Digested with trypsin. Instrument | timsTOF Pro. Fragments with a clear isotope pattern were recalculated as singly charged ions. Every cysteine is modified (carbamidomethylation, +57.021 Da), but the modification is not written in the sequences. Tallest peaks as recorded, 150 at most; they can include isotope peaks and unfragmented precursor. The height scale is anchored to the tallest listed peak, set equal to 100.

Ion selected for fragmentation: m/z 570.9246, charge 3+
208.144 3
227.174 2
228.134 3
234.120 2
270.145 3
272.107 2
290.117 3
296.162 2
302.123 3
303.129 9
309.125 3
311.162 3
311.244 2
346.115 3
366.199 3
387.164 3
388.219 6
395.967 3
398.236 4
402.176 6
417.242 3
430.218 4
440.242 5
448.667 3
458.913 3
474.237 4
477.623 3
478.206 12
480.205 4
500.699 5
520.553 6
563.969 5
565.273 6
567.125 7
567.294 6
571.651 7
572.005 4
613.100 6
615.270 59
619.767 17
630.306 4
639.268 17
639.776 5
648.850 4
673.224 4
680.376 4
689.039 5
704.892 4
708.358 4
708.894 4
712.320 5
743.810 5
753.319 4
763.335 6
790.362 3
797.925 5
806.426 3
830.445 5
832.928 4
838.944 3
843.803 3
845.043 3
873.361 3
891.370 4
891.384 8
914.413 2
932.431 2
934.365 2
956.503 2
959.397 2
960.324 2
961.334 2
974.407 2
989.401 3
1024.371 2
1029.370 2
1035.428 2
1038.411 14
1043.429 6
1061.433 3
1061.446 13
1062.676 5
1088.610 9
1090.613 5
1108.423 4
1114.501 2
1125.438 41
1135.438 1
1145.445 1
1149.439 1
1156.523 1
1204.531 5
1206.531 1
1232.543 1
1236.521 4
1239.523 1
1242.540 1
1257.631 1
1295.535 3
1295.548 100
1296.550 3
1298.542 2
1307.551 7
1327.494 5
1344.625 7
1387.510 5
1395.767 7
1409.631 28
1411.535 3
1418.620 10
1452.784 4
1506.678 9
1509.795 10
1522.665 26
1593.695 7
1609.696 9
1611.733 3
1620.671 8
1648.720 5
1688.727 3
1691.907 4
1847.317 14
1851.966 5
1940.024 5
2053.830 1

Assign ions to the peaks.
478.206 [y4], 615.270 [y5 +H], 891.384 [y7 +EF], 1038.411 [y8 +M(ox)], 1125.438 [y9 +S], 619.767 [y10++ +L], 1295.548 [y11 +G], 1522.665 [y13 +NI], 1609.696 [y14 +S], 303.129 [b3 +TSN], 290.117 [y2-NH3], 873.361 [y7-H2O], 974.407 [y8-CH4SO], 1061.446 [y9-CH4SO], 1108.423 [y9-NH3], 639.268 [y11-H2O++], 1344.625 [y12-CH4SO], 753.319 [y13-NH3++], 228.134 [int(NI)], 398.236 [int(NIGL)], 1296.550 [y11 13C]

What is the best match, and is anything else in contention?
TSNIGLSM(ox)EFHGNCK, probability 0.99